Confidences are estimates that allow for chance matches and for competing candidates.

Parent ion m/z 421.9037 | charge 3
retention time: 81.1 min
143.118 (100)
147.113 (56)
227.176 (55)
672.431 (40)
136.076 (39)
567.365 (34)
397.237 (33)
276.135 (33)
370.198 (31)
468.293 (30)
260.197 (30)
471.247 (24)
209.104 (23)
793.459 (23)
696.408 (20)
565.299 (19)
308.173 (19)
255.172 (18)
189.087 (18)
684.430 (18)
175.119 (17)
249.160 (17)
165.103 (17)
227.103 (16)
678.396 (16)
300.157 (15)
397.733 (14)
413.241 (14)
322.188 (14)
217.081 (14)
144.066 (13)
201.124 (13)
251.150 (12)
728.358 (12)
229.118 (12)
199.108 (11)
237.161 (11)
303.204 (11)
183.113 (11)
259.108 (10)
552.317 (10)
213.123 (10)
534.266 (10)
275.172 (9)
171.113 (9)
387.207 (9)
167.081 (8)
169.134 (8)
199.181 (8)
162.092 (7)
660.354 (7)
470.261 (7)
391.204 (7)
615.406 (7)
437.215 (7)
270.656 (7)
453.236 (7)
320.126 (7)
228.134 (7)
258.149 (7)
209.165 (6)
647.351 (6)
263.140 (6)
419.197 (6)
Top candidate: (ac)-VIDTPEVAHLK
Probability: 0.85
Mods: acetylation on the N-terminus
Elemental formula: C57H94N14O18
Share of listed intensity explained: 41%
Source protein: Putative cuticle protein (BmorCPH30, C0H6I7)
Location: 96-106
Neutral mass: 1262.689 Da
Assignments: y1 +K at 147.113 | y2 +L at 260.197 | y4 +AH at 468.293 | y5 +V at 567.365 | y6 +E at 696.408 | y7 +P at 793.459 | y7²⁺ at 397.237 | b2 +(ac)-VI at 255.172 | b3 +D at 370.198 | b4 +T at 471.247 | y6-H2O at 678.396 | b2-H2O at 237.161 | b4-H2O at 453.236 | a2 at 227.176 | internal EVA at 300.157 | internal VAH at 308.173 | internal AHL at 322.188 | internal EVAH at 437.215 | internal PEVAH at 534.266 | internal PEVAHL at 647.351

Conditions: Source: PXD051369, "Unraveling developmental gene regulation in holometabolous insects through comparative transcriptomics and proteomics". The analysed material came from Bombyx mori. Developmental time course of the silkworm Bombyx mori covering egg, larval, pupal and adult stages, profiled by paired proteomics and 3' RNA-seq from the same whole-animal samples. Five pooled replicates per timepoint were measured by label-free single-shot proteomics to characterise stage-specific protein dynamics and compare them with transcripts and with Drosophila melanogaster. Experimental condition: material: whole animal; time: pupa, day 3 post-pupation; stage: pupa. Digestion protease: trypsin. These are HCD spectra acquired on Orbitrap Exploris 480.